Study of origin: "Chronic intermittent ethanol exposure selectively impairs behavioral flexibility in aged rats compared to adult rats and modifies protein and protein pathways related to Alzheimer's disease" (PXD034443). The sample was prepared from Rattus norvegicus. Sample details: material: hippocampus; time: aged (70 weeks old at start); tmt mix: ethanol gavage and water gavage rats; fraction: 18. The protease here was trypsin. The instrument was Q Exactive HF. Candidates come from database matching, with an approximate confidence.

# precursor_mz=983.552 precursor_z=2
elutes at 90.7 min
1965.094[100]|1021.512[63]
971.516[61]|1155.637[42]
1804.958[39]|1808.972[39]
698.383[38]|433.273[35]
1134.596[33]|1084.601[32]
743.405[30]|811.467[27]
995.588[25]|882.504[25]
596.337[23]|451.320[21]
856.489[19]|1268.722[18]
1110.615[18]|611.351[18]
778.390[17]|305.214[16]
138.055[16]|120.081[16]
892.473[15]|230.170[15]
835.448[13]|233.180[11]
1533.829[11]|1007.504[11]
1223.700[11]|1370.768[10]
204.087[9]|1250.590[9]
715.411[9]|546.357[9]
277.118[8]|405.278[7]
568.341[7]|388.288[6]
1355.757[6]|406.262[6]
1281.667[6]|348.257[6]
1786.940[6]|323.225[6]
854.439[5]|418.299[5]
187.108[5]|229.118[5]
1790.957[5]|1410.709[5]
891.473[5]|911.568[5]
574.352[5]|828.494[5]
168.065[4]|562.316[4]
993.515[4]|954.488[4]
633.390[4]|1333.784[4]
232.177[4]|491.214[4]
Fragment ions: 451.320 y(1); 611.351 y(2); 698.383 y(3); 811.467 y(4); 882.504 y(5); 995.588 y(6); 1110.615 y(7); 1223.700 y(8); 1370.768 y(9); 1533.829 y(10); 433.273 b(1); 596.337 b(2); 743.405 b(3); 856.489 b(4); 971.516 b(5); 1084.601 b(6); 1155.637 b(7); 1268.722 b(8); 1355.757 b(9); 954.488 b(5)-NH3; 405.278 a(1); 568.341 a(2); 715.411 a(3); 828.494 a(4); 229.118 int LD; 120.081 immonium F; 305.214 intact tag
Rank 1: [TMTpro]-QYFLDLALSC[Carbamidomethyl]K[TMTpro]
Confidence: almost certain
Formula: C78[13C]14H146N16[15N]4O24S | Calculated monoisotopic mass: 1965.0891 Da | Backbone bonds with an ion: 10 of 10 | Protein match: Phospholipid-transporting ATPase (Atp8a1, A6JDA0) | Position in protein: 744-754 | Taxon: Rattus norvegicus | Neutral mass: 1965.089 Da